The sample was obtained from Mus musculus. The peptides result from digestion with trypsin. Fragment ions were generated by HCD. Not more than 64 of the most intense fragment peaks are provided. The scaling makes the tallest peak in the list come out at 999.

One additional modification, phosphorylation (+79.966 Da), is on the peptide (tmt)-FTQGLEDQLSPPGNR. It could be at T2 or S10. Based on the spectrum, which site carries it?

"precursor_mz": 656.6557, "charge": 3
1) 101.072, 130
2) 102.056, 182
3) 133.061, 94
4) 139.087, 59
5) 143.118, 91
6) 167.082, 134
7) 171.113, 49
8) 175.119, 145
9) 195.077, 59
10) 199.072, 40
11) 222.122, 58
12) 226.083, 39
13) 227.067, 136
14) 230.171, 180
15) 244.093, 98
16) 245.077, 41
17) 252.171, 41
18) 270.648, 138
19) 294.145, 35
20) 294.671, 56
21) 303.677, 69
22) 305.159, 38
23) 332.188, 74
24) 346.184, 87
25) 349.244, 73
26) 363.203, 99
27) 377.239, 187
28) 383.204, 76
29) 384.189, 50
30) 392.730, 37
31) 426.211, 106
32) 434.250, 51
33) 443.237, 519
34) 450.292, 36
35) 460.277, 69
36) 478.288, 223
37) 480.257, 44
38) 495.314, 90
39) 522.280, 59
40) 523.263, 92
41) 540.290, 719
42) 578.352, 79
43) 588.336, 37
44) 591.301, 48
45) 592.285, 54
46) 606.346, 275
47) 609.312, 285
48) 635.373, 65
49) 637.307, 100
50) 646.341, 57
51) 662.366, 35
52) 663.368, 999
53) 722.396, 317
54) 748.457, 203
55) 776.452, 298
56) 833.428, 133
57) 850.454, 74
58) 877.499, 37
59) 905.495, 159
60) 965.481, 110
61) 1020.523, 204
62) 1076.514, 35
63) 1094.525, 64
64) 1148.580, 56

For b3 at 606.346, b4 at 663.368 and b5 at 776.452, S10 gives a match and placement on T2 gives none. The peptide is (tmt)-FTQGLEDQLS(ph)PPGNR; the site is S10.

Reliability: high
Peaks accounted for:
ion	m/z
b4	663.368
y5	540.290
y4	443.237
y7-H3PO4	722.396
b5	776.452
y6-H3PO4	609.312
b3	606.346
b2	478.288
b7	1020.523
a5	748.457
b1	377.239
E immonium	102.056
cleaved tag	230.171
b6	905.495
y1	175.119
y5(2+)	270.648
internal ED-H2O	227.067
Q immonium	101.072
y9-H3PO4	965.481
y4-NH3	426.211
internal DQ	244.093
y5-NH3	523.263
internal GL-CO	143.118
y3	346.184
a3	578.352
y8-H3PO4	850.454
a1	349.244
b2-H2O	460.277
a4	635.373
y10-H3PO4	1094.525
y4(2+)	222.122
b4-NH3	646.341
b8	1148.580
internal GL	171.113
internal ED	245.077
y6-H3PO4(2+)	305.159
b3-H2O	588.336
a6	877.499
a2	450.292